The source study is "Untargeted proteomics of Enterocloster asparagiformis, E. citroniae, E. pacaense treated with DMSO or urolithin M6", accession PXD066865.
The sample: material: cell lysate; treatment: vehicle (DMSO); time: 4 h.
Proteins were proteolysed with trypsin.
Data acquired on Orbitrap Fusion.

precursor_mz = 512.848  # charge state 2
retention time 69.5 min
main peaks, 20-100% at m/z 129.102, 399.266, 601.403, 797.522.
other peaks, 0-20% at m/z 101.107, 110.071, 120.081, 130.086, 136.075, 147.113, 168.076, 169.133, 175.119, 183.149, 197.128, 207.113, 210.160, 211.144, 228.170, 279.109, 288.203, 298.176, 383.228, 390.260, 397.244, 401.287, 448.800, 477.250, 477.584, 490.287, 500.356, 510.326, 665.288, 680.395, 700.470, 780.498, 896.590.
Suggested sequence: KVPVTVLIR
Certainty: confident
Modified residues: none
Formula: C48H89N13O11
Matched intensity: 71%
Measured neutral mass: 1023.681 Da
Annotation: a1 at 101.107, int VP-CO at 169.133, y1 at 175.119, int VP at 197.128, b2-H2O at 210.160, b2-NH3 at 211.144, b2 at 228.170, y2 at 288.203, int PVT at 298.176, y7-H2O++ at 390.260, int VPVT at 397.244, y7++ at 399.266, y3 at 401.287, y8++ at 448.800, y4 at 500.356, int PVTVL at 510.326, y5 at 601.403, y6 at 700.470, y7-NH3 at 780.498, y7 at 797.522, y8 at 896.590